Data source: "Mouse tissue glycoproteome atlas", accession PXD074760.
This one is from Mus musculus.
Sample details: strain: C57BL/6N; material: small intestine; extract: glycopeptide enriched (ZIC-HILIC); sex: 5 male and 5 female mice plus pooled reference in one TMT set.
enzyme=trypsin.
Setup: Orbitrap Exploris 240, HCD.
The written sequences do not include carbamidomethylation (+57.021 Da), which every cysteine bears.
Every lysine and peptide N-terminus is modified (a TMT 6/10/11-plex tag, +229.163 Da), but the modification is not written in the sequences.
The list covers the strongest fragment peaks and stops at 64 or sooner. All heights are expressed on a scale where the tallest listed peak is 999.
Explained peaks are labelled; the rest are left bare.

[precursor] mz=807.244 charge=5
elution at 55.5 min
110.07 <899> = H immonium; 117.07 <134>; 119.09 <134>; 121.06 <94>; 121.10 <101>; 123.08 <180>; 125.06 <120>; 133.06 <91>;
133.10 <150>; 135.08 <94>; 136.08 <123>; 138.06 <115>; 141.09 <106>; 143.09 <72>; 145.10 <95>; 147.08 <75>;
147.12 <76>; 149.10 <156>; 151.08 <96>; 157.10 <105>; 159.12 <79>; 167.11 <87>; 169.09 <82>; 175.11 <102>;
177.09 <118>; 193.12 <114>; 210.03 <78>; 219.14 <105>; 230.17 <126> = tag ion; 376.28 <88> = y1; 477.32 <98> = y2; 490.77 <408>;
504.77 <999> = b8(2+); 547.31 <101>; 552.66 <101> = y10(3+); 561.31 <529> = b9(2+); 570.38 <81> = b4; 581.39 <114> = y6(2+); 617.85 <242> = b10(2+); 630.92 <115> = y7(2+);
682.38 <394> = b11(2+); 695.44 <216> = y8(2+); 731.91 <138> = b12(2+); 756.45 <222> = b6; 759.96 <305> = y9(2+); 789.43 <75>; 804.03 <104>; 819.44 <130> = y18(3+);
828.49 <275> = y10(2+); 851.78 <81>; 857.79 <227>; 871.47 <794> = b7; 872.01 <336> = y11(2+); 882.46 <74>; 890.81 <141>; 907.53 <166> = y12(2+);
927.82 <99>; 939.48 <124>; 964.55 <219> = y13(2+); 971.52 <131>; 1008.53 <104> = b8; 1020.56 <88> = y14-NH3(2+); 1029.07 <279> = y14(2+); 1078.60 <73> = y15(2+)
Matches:
#1 AGVLADDHLIEVNGENVENASHEEVVEKVTK [0.99]
Modifications: only the fixed ones
Molecular formula: C166[13C]12H290N43[15N]3O59
Share of listed intensity explained: 62%
Bond coverage: 21 of 30
Organism: Mus musculus
Precursor neutral mass: 4031.184 Da